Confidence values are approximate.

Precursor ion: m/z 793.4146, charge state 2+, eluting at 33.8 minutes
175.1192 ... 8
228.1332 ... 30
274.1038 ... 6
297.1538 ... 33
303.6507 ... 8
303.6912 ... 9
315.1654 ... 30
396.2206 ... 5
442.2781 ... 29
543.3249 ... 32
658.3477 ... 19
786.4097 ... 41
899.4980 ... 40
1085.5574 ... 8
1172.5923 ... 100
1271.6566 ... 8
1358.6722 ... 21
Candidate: LNSVSE(cam)LQDTPAVR, probable
Modifications: carbamidomethylation on E6 | Calculated monoisotopic mass: 1584.8107 Da | Matched intensity: 96% | Observed mass: 1584.815 Da | Residues whose order the peaks leave open: L1-N2, P11-V13
Assignments: 175.1192 is y1+, 228.1332 is b2+, 274.1038 is internal-SE(cam), 297.1538 is b3-H2O+, 315.1654 is b3+, 396.2206 is b4-H2O+, 442.2781 is y4+, 543.3249 is y5+, 658.3477 is y6+, 786.4097 is y7+, 899.4980 is y8+, 1085.5574 is y9+, 1172.5923 is y10+, 1271.6566 is y11+, 1358.6722 is y12+

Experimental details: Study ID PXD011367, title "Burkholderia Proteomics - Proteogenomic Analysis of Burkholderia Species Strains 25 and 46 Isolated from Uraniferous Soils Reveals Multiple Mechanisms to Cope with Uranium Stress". Sample: Burkholderia sp. H5.7(2011). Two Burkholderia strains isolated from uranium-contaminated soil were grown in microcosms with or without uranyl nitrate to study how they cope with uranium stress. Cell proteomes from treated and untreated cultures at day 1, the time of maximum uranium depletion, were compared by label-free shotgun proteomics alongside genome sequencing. The sample: strain: SRS-46; genome: SAMN08567954; material: cells; treatment: untreated (no uranium); dose: 0 µM uranium; time: 1 day; medium: 4 M medium with 0.04% yeast extract. Protease used: trypsin. Instrument of acquisition: Q Exactive.